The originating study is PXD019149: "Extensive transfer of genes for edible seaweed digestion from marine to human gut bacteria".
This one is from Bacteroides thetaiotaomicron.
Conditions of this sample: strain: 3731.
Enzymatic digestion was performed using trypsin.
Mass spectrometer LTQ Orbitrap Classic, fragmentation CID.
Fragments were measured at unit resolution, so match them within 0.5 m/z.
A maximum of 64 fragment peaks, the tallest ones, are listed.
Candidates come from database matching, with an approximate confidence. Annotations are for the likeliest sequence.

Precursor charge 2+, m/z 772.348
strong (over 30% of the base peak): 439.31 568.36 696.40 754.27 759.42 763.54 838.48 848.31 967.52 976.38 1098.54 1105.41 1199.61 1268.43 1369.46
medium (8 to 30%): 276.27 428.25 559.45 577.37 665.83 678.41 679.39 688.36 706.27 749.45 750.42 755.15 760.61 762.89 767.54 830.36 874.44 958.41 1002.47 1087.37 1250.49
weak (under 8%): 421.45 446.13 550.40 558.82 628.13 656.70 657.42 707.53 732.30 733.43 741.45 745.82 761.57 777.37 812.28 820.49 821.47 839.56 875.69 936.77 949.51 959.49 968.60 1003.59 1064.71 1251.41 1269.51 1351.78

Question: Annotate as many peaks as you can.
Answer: y2 276.27, y3 439.31, y4 568.36, y5 696.40, y6 767.54, y7 838.48, y8 967.52, y9 1098.54, y10 1199.61, y11(2+) 665.83, b5 446.13, b6 577.37, b7 706.27, b8 777.37, b9 848.31, b10 976.38, b11 1105.41, y6-17 750.42, y7-17 821.47, y8-18 949.51, b5-18 428.25, b6-18 559.45, b7-18 688.36, b8-18 759.42, b9-18 830.36, b10-18 958.41, b12-18 1250.49, b13-18 1351.78, y5-18 or a7 678.41, y6-18 or a8 749.45, parent-18(2+) 763.54, b8-18 isotope 760.61, y7 isotope 839.56, y8 isotope 968.60, b12-18 isotope 1251.41

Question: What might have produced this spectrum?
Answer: GGVMTMEAAQEYTR
Probability: 99%